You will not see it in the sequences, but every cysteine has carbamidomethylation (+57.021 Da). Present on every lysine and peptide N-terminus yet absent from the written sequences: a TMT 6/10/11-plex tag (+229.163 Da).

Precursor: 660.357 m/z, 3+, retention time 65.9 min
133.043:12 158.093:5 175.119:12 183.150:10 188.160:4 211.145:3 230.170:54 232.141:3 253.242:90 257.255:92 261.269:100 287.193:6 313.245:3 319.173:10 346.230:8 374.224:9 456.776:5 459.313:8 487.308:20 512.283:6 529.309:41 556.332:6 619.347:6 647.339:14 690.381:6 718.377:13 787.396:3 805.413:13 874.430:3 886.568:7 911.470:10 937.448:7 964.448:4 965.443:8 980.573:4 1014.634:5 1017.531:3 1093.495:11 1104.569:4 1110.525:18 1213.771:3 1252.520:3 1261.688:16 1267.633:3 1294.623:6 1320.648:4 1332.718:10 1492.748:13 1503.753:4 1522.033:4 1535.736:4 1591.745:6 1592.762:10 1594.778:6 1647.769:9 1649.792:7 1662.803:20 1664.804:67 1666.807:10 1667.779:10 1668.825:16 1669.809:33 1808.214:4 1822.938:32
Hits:
1. GSLCASCQKPISGR, 99%
Modified residues: only the fixed ones
Formula: C76[13C]8H145N23[15N]2O25S2
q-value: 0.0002
From protein: LIM zinc-binding domain-containing protein (MGAL_10B092248A, A0A8B6FBW2)
Location: 495-508
Organism: Mytilus galloprovincialis
Observed mass: 1978.049 Da
Stretches of unproven order: P10-I11
Explained peaks: Imm-C(cam) at 133.043; y1-NH3 at 158.093; y1 at 175.119; intact tag at 230.170; y2 at 232.141; b1 at 287.193; y3 at 319.173; a2 at 346.230; b2 at 374.224; a3 at 459.313; b3 at 487.308; y5-NH3 at 512.283; y5 at 529.309; a4 at 619.347; b4 at 647.339; a5 at 690.381; b5 at 718.377; b6-H2O at 787.396; b6 at 805.413; y6 at 886.568; a7 at 937.448; b7 at 965.443; y7 at 1014.634; b8 at 1093.495; y9 at 1261.688; y10 at 1332.718; y11 at 1492.748

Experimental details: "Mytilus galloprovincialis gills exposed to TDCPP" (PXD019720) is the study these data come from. This one is from Mytilus galloprovincialis. Sample conditions: run type: fraction series; material: gills; mixed conditions: control, solvent control (acetone) and TDCPP 10 µg/L at 7 and 28 days; extract: high pH reversed-phase peptide fraction; fraction: fraction 7. Proteins were proteolysed with trypsin. The experiment used LTQ Orbitrap Elite as its mass spectrometer.